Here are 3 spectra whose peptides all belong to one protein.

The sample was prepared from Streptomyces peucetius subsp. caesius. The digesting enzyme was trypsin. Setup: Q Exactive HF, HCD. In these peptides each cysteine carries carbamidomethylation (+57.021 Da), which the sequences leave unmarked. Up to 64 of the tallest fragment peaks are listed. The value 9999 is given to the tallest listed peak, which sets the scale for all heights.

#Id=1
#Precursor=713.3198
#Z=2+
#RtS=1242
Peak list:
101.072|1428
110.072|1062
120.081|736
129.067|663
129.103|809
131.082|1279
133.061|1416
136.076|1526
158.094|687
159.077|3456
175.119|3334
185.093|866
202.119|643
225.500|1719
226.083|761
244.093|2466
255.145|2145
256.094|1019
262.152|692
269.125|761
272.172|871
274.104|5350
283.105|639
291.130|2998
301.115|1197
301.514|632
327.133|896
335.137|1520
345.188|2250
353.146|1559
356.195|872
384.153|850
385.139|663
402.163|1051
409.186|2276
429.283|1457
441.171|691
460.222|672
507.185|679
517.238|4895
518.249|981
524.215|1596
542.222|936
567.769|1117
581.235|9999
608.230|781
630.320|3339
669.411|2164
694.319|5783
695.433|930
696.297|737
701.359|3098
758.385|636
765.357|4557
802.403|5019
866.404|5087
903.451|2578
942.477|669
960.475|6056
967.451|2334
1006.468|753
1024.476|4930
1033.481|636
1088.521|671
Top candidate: TGDQGTTALGDM[+15.9949]SR
Confidence in the match: very strong
Other possibilities: none in contention
Fragment annotation: 581.235 -> y5, 960.475 -> y10-64, 694.319 -> y6, 274.104 -> b3, 866.404 -> y8, 802.403 -> y8-64, 1024.476 -> y10, 517.238 -> y5-64, 765.357 -> y7, 159.077 -> b2, 630.320 -> y6-64, 175.119 -> y1, 701.359 -> y7-64, 903.451 -> y9-64, 244.093 -> int DQ, 967.451 -> y9, 409.186 -> y3, 345.188 -> y3-64, 524.215 -> y4, 101.072 -> Q immonium, 131.082 -> a2, 301.115 -> int GDQ, 567.769 -> y11-18^2+, 402.163 -> b4, 256.094 -> b3-18, 542.222 -> b6-18, 384.153 -> b4-18, 1006.468 -> y10-18, 262.152 -> y2, 441.171 -> b5-18, 158.094 -> y1-17, 507.185 -> y4-17, 385.139 -> b4-17

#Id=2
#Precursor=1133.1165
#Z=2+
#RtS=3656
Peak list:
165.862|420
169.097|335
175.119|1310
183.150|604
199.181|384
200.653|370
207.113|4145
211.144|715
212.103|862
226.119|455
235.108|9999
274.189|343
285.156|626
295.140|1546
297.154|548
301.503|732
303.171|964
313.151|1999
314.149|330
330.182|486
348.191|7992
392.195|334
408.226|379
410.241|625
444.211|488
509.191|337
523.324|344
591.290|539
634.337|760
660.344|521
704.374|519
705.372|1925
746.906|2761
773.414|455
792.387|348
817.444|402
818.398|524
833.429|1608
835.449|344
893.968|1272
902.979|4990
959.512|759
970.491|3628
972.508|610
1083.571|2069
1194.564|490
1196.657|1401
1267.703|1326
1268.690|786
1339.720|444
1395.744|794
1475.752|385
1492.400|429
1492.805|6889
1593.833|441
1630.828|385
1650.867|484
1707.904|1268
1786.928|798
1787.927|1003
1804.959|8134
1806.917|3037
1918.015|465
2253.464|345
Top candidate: SFILPGGTPGAALLHQACTVVR
Confidence in the match: very strong
Other possibilities: none in contention
Fragment annotation: 235.108 -> b2, 1804.959 -> y18, 348.191 -> b3, 1492.805 -> y14, 902.979 -> y18^2+, 207.113 -> a2, 970.491 -> y8, 746.906 -> y14^2+, 1083.571 -> y9, 313.151 -> int PGGT, 705.372 -> y6, 833.429 -> y7, 1196.657 -> y10, 1267.703 -> y11, 175.119 -> y1, 893.968 -> y18-18^2+, 1707.904 -> y17, 1787.927 -> y18-17, 212.103 -> int PGG, 1786.928 -> y18-18, 1395.744 -> y13, 634.337 -> y5, 959.512 -> y19^2+, 211.144 -> int LP, 410.241 -> int PGAAL, 183.150 -> int LP-28, 297.154 -> int PGAA, 330.182 -> b3-18, 1650.867 -> y16, 1918.015 -> y19, 226.119 -> int PGA, 773.414 -> b8, 1593.833 -> y15, 1475.752 -> y14-17, 523.324 -> int PGAALL, 274.189 -> y2

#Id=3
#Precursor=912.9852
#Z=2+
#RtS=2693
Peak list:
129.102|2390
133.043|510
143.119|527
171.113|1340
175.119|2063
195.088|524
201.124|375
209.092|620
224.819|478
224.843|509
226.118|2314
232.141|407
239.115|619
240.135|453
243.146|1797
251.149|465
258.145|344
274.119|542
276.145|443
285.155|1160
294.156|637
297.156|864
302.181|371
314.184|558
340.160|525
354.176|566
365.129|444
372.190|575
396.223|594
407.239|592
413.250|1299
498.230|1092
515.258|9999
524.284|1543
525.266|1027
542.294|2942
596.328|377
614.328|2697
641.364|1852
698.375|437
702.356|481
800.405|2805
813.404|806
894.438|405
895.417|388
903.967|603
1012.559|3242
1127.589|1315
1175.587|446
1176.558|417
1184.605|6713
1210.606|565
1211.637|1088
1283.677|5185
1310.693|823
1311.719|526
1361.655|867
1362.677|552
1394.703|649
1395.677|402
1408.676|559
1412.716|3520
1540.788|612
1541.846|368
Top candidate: VANKEVGDVLWVPGGER
Confidence in the match: very strong
Other possibilities: none in contention
Fragment annotation: 515.258 -> y5, 1184.605 -> y11, 1283.677 -> y12, 1412.716 -> y13, 1012.559 -> y9, 542.294 -> b5, 800.405 -> y7, 614.328 -> y6, 175.119 -> y1, 641.364 -> b6, 243.146 -> int NK, 524.284 -> b5-18, 171.113 -> b2, 1127.589 -> y10, 413.250 -> b4, 285.155 -> b3, 498.230 -> y5-17, 1211.637 -> b11, 525.266 -> b5-17, 1310.693 -> b12, 813.404 -> b8, 1394.703 -> y13-18, 903.967 -> p-18^2+, 396.223 -> b4-17, 372.190 -> int NKE, 354.176 -> int NKE-18, 314.184 -> int ANK, 143.119 -> a2, 240.135 -> int KE-18, 698.375 -> b7, 1395.677 -> y13-17, 258.145 -> int KE

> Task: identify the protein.
Corrinoid adenosyltransferase (OGH68_25115, A0ABY6IBN4).

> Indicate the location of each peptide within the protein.
TGDQGTTALGDMSR (11-24), SFILPGGTPGAALLHQACTVVR (115-136), VANKEVGDVLWVPGGER (174-190).

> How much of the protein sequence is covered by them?
53 of 190 residues covered (28%).